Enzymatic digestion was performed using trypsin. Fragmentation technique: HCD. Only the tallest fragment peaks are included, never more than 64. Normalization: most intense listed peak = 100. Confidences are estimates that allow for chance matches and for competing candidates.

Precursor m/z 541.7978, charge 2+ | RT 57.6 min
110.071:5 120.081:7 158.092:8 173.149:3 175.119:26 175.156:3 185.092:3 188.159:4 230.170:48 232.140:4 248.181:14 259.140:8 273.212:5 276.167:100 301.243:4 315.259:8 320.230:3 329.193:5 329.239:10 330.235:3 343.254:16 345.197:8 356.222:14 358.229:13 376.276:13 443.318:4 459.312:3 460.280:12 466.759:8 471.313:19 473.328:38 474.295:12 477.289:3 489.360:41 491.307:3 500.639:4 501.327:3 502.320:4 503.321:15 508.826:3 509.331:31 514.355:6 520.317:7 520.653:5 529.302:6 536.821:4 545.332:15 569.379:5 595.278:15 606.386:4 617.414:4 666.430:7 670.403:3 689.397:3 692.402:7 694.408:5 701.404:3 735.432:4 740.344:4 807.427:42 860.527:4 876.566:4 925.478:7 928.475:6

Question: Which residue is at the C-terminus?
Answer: Arginine, symbol R.

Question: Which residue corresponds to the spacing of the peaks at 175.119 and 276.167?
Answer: With a residue mass of 101.048, threonine (T) matches the gap of 101.048.

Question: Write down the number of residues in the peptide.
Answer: 7 residues.

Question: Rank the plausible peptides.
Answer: (tmt)-LMAFDTR, probability 95%

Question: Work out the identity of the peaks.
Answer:
m/z 120.08: F immonium
m/z 158.09: y1-NH3
m/z 175.12: y1
m/z 230.17: cleaved tag
m/z 259.14: y2-NH3
m/z 276.17: y2
m/z 315.26: a1
m/z 343.25: b1
m/z 474.30: b2
m/z 545.33: b3
m/z 692.40: b4
m/z 740.34: y6
m/z 807.43: b5

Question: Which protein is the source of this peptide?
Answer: Guanine nucleotide-binding protein subunit alpha-13 (Gna13, P27601, Mus musculus), residues 122 to 128.

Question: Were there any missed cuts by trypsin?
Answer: Missed cleavages: none.